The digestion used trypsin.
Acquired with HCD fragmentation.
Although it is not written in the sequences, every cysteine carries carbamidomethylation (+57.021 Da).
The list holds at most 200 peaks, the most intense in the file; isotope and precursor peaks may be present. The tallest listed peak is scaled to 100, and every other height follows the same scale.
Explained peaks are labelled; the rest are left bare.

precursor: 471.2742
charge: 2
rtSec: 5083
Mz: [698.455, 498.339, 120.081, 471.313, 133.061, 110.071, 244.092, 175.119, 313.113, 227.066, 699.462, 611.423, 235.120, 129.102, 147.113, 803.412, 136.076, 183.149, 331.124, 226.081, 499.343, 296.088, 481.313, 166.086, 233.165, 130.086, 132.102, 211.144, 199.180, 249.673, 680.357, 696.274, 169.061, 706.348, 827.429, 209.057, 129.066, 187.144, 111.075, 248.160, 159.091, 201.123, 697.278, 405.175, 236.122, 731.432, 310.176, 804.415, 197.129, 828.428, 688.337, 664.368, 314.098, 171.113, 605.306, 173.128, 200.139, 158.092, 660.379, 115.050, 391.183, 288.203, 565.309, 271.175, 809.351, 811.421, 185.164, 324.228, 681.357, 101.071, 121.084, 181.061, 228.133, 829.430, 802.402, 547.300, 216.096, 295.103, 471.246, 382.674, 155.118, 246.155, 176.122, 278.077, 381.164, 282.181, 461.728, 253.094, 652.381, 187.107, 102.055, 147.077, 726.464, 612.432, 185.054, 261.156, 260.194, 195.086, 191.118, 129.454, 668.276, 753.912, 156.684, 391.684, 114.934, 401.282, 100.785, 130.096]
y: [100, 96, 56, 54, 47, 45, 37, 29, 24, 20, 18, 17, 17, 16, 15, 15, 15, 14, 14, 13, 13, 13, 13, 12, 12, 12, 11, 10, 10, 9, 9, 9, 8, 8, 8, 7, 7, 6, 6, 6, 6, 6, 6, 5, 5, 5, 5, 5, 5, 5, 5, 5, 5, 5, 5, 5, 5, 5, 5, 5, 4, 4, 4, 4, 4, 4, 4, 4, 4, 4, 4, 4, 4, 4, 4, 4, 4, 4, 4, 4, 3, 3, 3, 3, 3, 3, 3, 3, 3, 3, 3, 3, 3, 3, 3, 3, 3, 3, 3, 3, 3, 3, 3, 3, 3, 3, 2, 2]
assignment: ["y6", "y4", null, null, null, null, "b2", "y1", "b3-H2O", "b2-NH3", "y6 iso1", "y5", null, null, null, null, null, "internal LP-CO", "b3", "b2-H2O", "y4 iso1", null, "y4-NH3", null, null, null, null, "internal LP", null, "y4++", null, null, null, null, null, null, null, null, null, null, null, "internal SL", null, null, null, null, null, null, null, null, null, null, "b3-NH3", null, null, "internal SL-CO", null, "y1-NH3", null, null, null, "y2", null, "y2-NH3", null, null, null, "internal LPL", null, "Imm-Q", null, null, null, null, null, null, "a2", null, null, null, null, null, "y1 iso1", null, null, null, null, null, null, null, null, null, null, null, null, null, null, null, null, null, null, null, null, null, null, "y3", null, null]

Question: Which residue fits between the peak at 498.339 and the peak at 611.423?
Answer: For a gap of 113.084, the match is leucine or isoleucine (L/I), with residue mass 113.084.

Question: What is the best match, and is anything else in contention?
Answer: DQSLPLLR (high)

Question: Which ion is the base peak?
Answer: The ion observed at m/z 698.455 is y6. It represents the last 6 residues (SLPLLR), charge 1+.

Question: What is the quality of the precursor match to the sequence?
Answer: m/z calculated: 471.2744. Resulting error: -0.4 ppm.

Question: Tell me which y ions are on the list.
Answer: y1, y2, y3, y4, y5 and y6.

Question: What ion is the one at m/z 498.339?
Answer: The annotation at m/z 498.339 is y4, which stands for the last 4 residues (PLLR), charge 1+.